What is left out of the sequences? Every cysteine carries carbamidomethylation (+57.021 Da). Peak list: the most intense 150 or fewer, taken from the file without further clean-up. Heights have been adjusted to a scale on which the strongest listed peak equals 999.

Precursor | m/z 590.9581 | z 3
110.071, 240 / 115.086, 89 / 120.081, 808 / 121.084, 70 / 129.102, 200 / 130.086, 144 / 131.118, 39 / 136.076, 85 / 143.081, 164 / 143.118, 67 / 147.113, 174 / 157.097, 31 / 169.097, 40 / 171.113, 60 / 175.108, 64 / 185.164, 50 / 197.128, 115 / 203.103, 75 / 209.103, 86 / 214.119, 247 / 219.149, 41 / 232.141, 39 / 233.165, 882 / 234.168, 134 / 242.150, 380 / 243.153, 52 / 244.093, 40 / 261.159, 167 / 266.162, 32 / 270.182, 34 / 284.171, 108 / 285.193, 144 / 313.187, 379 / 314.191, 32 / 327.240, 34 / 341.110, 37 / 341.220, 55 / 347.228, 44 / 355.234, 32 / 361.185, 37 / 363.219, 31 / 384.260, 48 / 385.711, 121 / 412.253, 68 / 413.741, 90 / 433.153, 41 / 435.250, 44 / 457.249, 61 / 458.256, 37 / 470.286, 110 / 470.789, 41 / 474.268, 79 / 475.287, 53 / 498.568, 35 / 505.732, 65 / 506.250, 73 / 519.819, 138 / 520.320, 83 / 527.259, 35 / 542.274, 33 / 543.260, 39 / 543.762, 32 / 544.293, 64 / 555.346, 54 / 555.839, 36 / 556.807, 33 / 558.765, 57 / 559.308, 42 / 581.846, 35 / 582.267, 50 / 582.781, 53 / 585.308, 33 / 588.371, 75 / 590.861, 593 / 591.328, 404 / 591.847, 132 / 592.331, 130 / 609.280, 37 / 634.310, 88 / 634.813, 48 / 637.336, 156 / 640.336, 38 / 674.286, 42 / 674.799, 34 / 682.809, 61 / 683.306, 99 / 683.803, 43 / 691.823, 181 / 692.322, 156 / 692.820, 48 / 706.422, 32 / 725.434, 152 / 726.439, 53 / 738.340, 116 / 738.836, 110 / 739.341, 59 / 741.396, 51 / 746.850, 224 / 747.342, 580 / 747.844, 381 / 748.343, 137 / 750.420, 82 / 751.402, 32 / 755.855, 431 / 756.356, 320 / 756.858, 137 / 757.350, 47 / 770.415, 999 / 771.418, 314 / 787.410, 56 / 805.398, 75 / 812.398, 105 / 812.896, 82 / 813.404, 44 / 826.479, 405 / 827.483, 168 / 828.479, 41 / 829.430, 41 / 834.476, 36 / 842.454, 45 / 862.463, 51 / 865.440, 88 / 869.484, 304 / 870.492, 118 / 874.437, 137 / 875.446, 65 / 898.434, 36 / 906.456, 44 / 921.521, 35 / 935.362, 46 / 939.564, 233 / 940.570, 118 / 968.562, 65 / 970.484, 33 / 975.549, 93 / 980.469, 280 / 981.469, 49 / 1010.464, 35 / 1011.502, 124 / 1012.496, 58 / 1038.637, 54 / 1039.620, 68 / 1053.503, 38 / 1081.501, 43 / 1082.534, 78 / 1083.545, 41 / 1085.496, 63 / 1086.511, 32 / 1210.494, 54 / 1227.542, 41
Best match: FIQDNAAHSFLNEHK [99%]
Modified residues: none; Formula: C79H115N23O24; Mass error: +2.2 ppm; Explained intensity: 39%; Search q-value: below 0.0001; Measured neutral mass: 1769.852 Da; Stretches of unproven order: N5-A6, N12-E13
Peak assignments: y1 147.113; y2 284.171; y4 527.259; y5 640.336; y6 787.410; y7 874.437; y8 1011.502; y8 2+ 506.250; y9 1082.534; y11 2+ 634.310; y12 2+ 691.823; y13 2+ 755.855; y14 2+ 812.398; b2 261.159; y1-H2O 129.102; y1-NH3 130.086; y2-H2O 266.162; y12-H2O 2+ 682.809; y12-NH3 2+ 683.306; y13-H2O 2+ 746.850; y13-NH3 2+ 747.342; a2 233.165; imm. H 110.071; imm. F 120.081; imm. F 13C 121.084; a2 13C 234.168; y11 2+ 13C 634.813; y12-NH3 2+ 13C 683.803; y12 2+ 13C 692.322; y12 2+ 13C2 692.820; y13-NH3 2+ 13C 747.844; y13-NH3 2+ 13C2 748.343; y13 2+ 13C 756.356; y13 2+ 13C2 756.858; y14 2+ 13C 812.896; y14 2+ 13C2 813.404; y7 13C 875.446; y8 13C 1012.496; y9 13C 1083.545
Probable second peptide in the scan: AAVITHLQSLK/2 at m/z 590.86, with b2 143.081; b3 242.150; y3 347.228; b4 355.234; y4 475.287; y5 588.371; b7 706.422; y7 826.479; b8 834.476; y8 939.564

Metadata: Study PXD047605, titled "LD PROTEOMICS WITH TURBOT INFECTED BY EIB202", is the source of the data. Organism: Scophthalmus maximus. Proteins were digested with trypsin. Spectra were recorded on Q Exactive HF using HCD fragmentation.